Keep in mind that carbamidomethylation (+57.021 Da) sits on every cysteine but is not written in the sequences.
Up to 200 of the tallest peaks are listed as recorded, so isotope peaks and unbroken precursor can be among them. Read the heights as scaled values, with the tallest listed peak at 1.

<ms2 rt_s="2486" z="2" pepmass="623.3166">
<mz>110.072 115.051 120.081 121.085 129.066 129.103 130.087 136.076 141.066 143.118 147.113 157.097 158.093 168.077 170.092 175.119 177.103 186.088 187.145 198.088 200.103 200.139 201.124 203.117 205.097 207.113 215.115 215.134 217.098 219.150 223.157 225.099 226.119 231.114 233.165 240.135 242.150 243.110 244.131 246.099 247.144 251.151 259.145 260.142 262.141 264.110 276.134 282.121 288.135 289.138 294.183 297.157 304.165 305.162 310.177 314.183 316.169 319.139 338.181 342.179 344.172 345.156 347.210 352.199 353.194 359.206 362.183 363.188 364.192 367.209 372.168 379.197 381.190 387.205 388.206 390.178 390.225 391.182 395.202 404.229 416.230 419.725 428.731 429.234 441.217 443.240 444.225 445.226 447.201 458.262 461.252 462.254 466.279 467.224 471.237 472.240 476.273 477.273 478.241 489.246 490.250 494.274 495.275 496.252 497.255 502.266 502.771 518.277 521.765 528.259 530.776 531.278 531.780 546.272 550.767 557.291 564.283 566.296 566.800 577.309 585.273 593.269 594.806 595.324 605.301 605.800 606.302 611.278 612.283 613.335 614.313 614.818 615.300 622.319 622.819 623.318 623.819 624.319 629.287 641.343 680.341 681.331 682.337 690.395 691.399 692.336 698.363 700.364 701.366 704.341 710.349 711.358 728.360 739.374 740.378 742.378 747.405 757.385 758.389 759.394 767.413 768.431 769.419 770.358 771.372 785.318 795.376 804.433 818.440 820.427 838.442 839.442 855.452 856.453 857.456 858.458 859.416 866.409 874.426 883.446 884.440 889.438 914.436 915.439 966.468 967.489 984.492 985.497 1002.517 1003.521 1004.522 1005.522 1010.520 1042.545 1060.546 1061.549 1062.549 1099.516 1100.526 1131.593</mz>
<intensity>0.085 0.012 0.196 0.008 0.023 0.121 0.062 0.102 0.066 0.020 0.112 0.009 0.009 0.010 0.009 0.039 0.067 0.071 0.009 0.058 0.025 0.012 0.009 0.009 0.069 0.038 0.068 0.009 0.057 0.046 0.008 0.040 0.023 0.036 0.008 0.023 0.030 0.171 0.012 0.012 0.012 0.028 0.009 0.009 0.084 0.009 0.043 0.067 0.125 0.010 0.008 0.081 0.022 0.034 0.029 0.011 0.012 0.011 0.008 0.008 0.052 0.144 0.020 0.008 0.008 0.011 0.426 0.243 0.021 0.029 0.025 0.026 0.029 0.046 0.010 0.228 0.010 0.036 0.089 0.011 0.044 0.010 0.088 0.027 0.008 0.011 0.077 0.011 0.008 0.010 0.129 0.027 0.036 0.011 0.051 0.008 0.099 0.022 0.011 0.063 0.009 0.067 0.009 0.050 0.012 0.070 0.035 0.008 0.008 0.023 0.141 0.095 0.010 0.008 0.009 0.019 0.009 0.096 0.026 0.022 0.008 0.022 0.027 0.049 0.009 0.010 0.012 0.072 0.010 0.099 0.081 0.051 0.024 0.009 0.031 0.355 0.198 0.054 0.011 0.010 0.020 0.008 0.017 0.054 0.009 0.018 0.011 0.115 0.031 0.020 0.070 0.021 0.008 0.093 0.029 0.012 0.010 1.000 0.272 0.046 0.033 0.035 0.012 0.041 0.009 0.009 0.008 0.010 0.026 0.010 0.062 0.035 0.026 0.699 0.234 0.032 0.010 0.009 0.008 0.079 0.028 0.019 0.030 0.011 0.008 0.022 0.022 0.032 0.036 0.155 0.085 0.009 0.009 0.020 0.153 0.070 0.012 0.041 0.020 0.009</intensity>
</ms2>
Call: GGAGFVGSHLTDK [almost certain, 99%]
Calculated monoisotopic mass: 1244.6149 Da
Error: +3.0 ppm
Intensity explained: 73%
Bond coverage: 12 of 12
Protein's organism: Homo sapiens
Neutral mass: 1244.619 Da
Order not shown by the fragments: none
Ions assigned:
m/z 147.113: y1
m/z 262.141: y2
m/z 476.273: y4
m/z 613.335: y5
m/z 700.364: y6
m/z 757.385: y7
m/z 379.197: y7²⁺
m/z 856.453: y8
m/z 428.731: y8²⁺
m/z 1003.521: y9
m/z 502.266: y9²⁺
m/z 1060.546: y10
m/z 530.776: y10²⁺
m/z 566.296: y11²⁺
m/z 594.806: y12²⁺
m/z 115.051: b2
m/z 186.088: b3
m/z 243.110: b4
m/z 390.178: b5
m/z 489.246: b6
m/z 546.272: b7
m/z 770.358: b9
m/z 883.446: b10
m/z 984.492: b11
m/z 1099.516: b12
m/z 129.103: y1-H2O
m/z 130.087: y1-NH3
m/z 244.131: y2-H2O
m/z 458.262: y4-H2O
m/z 595.324: y5-H2O
m/z 739.374: y7-H2O
m/z 838.442: y8-H2O
m/z 419.725: y8-H2O²⁺
m/z 557.291: y11-H2O²⁺
m/z 168.077: b3-H2O
m/z 225.099: b4-H2O
m/z 372.168: b5-H2O
m/z 471.237: b6-H2O
m/z 528.259: b7-H2O
m/z 158.093: a3
m/z 215.115: a4
m/z 362.183: a5
m/z 461.252: a6
m/z 518.277: a7
m/z 855.452: a10
m/z 614.313: p-H2O²⁺
m/z 623.318: p²⁺
m/z 129.066: int(GA)
m/z 157.097: int(VG)
m/z 177.103: int(GF-CO)
m/z 205.097: int(GF)
m/z 219.150: int(FV-CO)
m/z 223.157: int(HL-CO)
m/z 247.144: int(FV)
m/z 251.151: int(HL)
m/z 264.110: int(GSH-H2O)
m/z 276.134: int(AGF)
m/z 282.121: int(GSH)
m/z 304.165: int(GFV)
m/z 338.181: int(SHL)
m/z 352.199: int(HLT)
m/z 381.190: int(VGSH)
m/z 395.202: int(GSHL)
m/z 467.224: int(HLTD)
m/z 110.072: imm H
m/z 120.081: imm F
m/z 121.085: imm F+i
m/z 391.182: b5+i
m/z 429.234: y8²⁺+i
m/z 462.254: a6+i
m/z 472.240: b6-H2O+i
m/z 477.273: y4+i
m/z 490.250: b6+i
m/z 502.771: y9²⁺+i
m/z 531.278: y10²⁺+i
m/z 531.780: y10²⁺+2i
m/z 566.800: y11²⁺+i
m/z 614.818: p-H2O²⁺+i
m/z 623.819: p²⁺+i
m/z 624.319: p²⁺+2i
m/z 701.366: y6+i
m/z 740.378: y7-H2O+i
m/z 758.389: y7+i
m/z 759.394: y7+2i
m/z 839.442: y8-H2O+i
m/z 857.456: y8+i
m/z 858.458: y8+2i
m/z 1004.522: y9+i
m/z 1005.522: y9+2i
m/z 1061.549: y10+i
m/z 1062.549: y10+2i
m/z 1100.526: b12+i

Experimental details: Organism(s): Homo sapiens. MS/MS fragmentation: HCD.